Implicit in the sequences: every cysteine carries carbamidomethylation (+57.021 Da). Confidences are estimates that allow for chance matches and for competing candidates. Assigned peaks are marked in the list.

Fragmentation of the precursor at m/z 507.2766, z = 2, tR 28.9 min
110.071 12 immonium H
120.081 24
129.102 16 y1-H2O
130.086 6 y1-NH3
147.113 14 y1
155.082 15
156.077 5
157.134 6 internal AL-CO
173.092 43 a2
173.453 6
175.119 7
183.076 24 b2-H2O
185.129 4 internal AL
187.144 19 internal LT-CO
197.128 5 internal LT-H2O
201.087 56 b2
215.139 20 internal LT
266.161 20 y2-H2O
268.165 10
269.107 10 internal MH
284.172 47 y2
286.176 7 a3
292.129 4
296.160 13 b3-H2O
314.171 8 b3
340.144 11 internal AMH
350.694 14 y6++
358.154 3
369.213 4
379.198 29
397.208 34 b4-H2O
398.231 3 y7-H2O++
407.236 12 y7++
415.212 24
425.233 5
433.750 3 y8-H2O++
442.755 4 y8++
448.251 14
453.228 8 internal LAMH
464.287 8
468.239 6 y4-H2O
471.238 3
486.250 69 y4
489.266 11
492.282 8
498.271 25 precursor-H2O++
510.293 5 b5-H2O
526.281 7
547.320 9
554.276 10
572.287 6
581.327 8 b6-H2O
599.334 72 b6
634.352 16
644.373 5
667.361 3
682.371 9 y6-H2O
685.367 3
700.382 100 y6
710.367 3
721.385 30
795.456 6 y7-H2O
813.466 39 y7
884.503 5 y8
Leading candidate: EALTLAMHK (prob. 0.99)
Modifications: none
Monoisotopic mass: 1012.5376 Da
Error: +1.1 ppm
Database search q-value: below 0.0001
Protein's organism: Sulfurospirillum multivorans

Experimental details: Species in the dataset: Sulfurospirillum multivorans and Sulfurospirillum cavolei NBRC 109482. Cells lysed by bead mill; crude extract run briefly into SDS gel, band excised, reduced, alkylated, trypsin digested, ZipTip desalted; nano-LC C18 90 min gradient, Orbitrap Fusion DDA with HCD. Recorded for this sample: material: cells; extract: crude extract, short SDS gel cleanup. The proteins were cleaved with trypsin. The peptide ions were fragmented by HCD; the mass spectrometer was Orbitrap Fusion.